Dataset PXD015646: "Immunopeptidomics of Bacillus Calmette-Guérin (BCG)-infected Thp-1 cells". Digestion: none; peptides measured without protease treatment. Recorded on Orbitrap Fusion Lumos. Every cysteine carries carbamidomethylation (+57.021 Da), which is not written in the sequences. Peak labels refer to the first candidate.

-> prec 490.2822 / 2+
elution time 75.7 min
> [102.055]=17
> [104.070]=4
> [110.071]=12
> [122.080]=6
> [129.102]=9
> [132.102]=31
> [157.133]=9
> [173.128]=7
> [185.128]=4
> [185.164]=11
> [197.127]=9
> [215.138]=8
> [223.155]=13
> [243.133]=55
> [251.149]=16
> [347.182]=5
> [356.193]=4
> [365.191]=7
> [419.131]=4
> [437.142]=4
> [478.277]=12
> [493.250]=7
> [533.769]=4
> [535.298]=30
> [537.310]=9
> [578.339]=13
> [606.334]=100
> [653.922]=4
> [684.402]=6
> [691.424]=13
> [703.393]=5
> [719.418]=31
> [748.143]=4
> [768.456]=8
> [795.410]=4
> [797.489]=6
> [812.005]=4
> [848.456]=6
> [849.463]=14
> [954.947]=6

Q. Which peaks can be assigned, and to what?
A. y1+ +L 132.10, b2+ +HI 251.15, b3+ +N 365.19, b4+ +I 478.28, b5+ +G 535.30, b6+ +A 606.33, b7+ +L 719.42, b8+ +E 848.46, y2-H2O+ 243.13, b3-H2O+ 347.18, a2+ 223.16, a6+ 578.34, a7+ 691.42, internal-AL-CO 157.13, internal-AL 185.13, internal-NIGA 356.19, imm(E) 102.06, imm(H) 110.07

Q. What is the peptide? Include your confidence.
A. HINIGALEL (prob. 99%)

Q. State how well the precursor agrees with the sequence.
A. 0.0 ppm, based on a calculated m/z of 490.2822.

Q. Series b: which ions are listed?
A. b2, b3, b4, b5, b6, b7 and b8.